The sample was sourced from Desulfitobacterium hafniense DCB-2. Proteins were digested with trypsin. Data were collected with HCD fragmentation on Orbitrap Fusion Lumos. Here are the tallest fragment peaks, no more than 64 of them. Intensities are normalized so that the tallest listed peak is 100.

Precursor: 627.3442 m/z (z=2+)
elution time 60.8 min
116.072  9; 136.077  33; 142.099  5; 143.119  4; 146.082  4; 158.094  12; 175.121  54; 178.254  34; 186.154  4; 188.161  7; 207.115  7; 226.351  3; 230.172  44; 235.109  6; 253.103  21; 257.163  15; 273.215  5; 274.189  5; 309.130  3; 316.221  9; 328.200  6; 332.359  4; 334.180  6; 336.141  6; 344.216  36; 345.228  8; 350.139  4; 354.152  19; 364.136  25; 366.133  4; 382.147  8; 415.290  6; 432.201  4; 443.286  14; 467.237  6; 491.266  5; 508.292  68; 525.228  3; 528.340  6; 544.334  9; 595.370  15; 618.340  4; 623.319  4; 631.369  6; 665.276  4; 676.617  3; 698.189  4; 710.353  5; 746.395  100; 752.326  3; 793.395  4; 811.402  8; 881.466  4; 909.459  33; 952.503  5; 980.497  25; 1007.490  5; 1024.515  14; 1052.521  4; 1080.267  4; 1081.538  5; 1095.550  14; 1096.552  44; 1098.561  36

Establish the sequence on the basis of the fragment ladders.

From precursor m/z 627.3442 and charge 2+, the neutral mass comes to 1252.674 Da.

y-ion ladder, read starting at the C-terminus, from H2O plus a proton (19.018):
y1 175.121: +156.103 = R
y2 274.189: +99.068 = V
y3 345.228: +71.039 = A
y4 508.292: +163.064 = Y
y5 623.319: +115.027 = D
y6 710.353: +87.034 = S
y7 811.402: +101.049 = T
From the end of the y ladder to the whole peptide (MH+): 442.28 = perhaps G + R, or N + V, after taking off the terminal +229.16 (order unknown)

b ladder, starting at 1.007 for a proton, read from the N-terminus:
b1 344.216: +343.209 = N with the terminal +229.16
b2 443.286: +99.070 = V
b3 544.334: +101.048 = T
b4 631.369: +87.035 = S
b5 746.395: +115.026 = D
b6 909.459: +163.064 = Y
b7 980.497: +71.038 = A
From the end of the b ladder to the whole peptide (MH+, less water): 255.17 = perhaps R + V (order unknown)

Peptide: (tmt)-NVTSDYAVR | calculated mass: 1252.661 Da.

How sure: 99%
Labelled peaks: y1 = 175.12; y2 = 274.19; y3 = 345.23; y4 = 508.29; y5 = 623.32; y6 = 710.35; y7 = 811.40; b1 = 344.22; b2 = 443.29; b3 = 544.33; b4 = 631.37; b5 = 746.40; b6 = 909.46; b7 = 980.50; y1-NH3 = 158.09; y2-NH3 = 257.16; y3-NH3 = 328.20; y4-NH3 = 491.27; y7-H2O = 793.40; a1 = 316.22; a2 = 415.29; a6 = 881.47; a7 = 952.50; parent-H2O++ = 618.34; internal-YA-CO = 207.12; internal-YA = 235.11; internal-YAV = 334.18; internal-DYA = 350.14; internal-SDY = 366.13; imm. Y = 136.08; whole tag = 230.17